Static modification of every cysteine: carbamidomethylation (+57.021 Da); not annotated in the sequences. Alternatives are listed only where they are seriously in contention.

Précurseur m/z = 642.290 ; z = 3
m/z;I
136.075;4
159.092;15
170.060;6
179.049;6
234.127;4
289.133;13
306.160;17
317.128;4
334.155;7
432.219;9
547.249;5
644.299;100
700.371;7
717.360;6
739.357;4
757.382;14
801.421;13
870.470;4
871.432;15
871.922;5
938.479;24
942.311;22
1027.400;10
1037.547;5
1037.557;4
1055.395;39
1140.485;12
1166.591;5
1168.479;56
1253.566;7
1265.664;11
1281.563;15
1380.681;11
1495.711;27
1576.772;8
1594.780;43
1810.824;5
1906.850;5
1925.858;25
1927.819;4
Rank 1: GGGSSQAETELLIPDEAGR with a calcium ion in place of two protons (+37.947 Da); the site is not settled
How sure: uncertain, 40%
Could also be: none in contention
Precursor neutral mass: 1923.848 Da
Peak assignments: 432.219: y4, 547.249: y5, 644.299: y6, 757.382: y7, 870.470: y8, 1810.824: y17, 942.311: b10, 1055.395: b11, 1168.479: b12, 1281.563: b13, 1027.400: a11, 1140.485: a12, 1253.566: a13

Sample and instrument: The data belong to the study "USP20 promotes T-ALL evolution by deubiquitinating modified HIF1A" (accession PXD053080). The sample was taken from Homo sapiens. Experimental condition: material: cell lysate immunoprecipitate; genotype: USP20-Flag overexpression; treatment: anti-Flag (USP20-Flag) pull-down. Proteins were cut into peptides with trypsin. Spectrometer: Orbitrap Exploris 480. Where isotope peaks gave a fragment's charge, it was converted to its singly charged m/z.